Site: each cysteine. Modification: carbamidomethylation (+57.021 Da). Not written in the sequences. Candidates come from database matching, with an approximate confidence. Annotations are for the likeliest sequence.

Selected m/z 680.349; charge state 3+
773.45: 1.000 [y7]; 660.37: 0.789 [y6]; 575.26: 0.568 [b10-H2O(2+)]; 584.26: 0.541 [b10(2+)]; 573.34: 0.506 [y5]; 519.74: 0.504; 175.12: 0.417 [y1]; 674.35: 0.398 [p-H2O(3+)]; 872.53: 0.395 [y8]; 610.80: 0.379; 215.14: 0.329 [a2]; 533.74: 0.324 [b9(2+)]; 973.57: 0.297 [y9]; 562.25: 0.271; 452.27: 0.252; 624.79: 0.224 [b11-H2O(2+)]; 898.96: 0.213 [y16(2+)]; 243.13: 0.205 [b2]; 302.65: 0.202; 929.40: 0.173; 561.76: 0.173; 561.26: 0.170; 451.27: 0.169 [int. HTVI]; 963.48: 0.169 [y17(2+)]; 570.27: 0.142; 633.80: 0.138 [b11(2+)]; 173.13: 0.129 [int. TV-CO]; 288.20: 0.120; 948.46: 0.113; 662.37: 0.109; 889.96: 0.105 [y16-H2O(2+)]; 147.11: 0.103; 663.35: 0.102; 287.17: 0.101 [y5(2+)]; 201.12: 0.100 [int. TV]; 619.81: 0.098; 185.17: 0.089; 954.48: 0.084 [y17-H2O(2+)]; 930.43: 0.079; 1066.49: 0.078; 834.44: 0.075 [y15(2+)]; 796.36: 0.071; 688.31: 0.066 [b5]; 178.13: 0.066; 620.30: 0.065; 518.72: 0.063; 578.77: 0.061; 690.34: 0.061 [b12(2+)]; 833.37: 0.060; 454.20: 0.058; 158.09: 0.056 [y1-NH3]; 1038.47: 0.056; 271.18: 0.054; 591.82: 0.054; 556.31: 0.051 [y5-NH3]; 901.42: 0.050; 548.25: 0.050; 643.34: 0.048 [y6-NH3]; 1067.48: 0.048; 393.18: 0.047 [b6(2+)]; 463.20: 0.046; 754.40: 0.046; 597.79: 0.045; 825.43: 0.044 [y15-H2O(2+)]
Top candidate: LEECRPSGHTVISPTVTR, probability 99%
Modifications: only the fixed ones | Bond coverage: 11 of 17 | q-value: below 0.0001 | Protein match: Eukaryotic translation initiation factor 5A (EmuJ_000749800, A0A068YCD1) | Location: 89-106 | Species: Echinococcus multilocularis | Order taken from the database: C4-R5, S7-H9, P14-T17

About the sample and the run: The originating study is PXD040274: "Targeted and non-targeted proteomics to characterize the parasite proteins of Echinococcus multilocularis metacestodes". The sample originates from Echinococcus multilocularis. The study characterises the proteome of in vitro grown Echinococcus multilocularis metacestodes, comparing vesicle tissue, vesicle fluid and conditioned culture medium, plus vesicle fluid from infected mice, and uses targeted proteomics to follow uptake of HA-tagged antigen B subunits. Experimental condition: material: metacestode vesicle tissue; method: nanoLC C18, Q Exactive, data-dependent label-free. Peptides were produced with trypsin as the protease. Spectra were acquired by HCD fragmentation.